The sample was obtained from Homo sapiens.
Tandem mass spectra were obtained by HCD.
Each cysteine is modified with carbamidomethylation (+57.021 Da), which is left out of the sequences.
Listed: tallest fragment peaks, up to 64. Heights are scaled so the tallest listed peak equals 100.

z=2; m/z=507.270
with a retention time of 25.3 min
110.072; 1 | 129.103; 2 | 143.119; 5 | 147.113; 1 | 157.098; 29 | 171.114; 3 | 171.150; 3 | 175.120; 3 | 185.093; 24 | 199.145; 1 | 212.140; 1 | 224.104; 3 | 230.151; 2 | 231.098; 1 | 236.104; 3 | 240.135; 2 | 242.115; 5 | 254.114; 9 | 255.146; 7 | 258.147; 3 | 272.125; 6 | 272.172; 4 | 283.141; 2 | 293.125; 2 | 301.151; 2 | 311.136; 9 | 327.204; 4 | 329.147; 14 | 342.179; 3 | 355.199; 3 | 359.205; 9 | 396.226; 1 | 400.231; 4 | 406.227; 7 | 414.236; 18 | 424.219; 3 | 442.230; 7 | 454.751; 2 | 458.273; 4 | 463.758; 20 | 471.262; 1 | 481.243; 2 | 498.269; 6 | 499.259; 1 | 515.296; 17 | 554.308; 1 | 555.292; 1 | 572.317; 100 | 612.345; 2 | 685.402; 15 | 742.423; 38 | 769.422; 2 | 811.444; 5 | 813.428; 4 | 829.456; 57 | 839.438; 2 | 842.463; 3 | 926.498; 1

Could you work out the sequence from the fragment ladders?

The precursor at m/z 507.270, charge 2+, has a neutral mass of 1012.525 Da.

With water plus a proton (19.018) as the starting point, the y ladder from the C-terminus reads:
y1 175.120: +156.102 = R
y2 272.172: +97.052 = P
y3 359.205: +87.033 = S
y4 458.273: +99.068 = V
y5 515.296: +57.023 = G
y6 572.317: +57.021 = G
y7 685.402: +113.085 = L/I
y8 742.423: +57.021 = G
y9 829.456: +87.033 = S
The whole peptide (MH+) lies 184.08 above the last y ion, matching a gap that may be P + S (this step gives no order)

From the N-terminus, the b series, with one proton (1.007) as its origin:
b2 185.093: +184.086 = a gap that may be P + S (this step gives no order)
b3 272.125: +87.032 = S
b4 329.147: +57.022 = G
b5 442.230: +113.083 = L/I

Result: [184.086]SGLGGVSPR, incomplete where a mass is shown. Any L could be I.

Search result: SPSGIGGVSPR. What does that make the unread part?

184.086 = SP (calculated 184.085)
Its calculated mass is 1012.530 Da, and the precursor gives 1012.525.

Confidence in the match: 0.90
Peaks accounted for:
- int(GI-CO), 143.12
- a_2, 157.10
- int(GI), 171.11
- y_1, 175.12
- b_2, 185.09
- int(PSG-H2O), 224.10
- int(SGI-H2O), 240.14
- int(PSG), 242.12
- b_3-H2O, 254.11
- y_2-NH3, 255.15
- int(SGI), 258.15
- b_3, 272.13
- y_2, 272.17
- a_4, 301.15
- b_4-H2O, 311.14
- int(IGGV), 327.20
- b_4, 329.15
- y_3-NH3, 342.18
- int(PSGI), 355.20
- y_3, 359.21
- y_9-H2O 2+, 406.23
- a_5, 414.24
- b_5-H2O, 424.22
- b_5, 442.23
- y_10-H2O 2+, 454.75
- y_4, 458.27
- y_10 2+, 463.76
- b_6-H2O, 481.24
- parent-H2O 2+, 498.27
- y_5, 515.30
- y_6-H2O, 554.31
- y_6-NH3, 555.29
- y_6, 572.32
- y_7, 685.40
- y_8, 742.42
- y_9-H2O, 811.44
- y_9, 829.46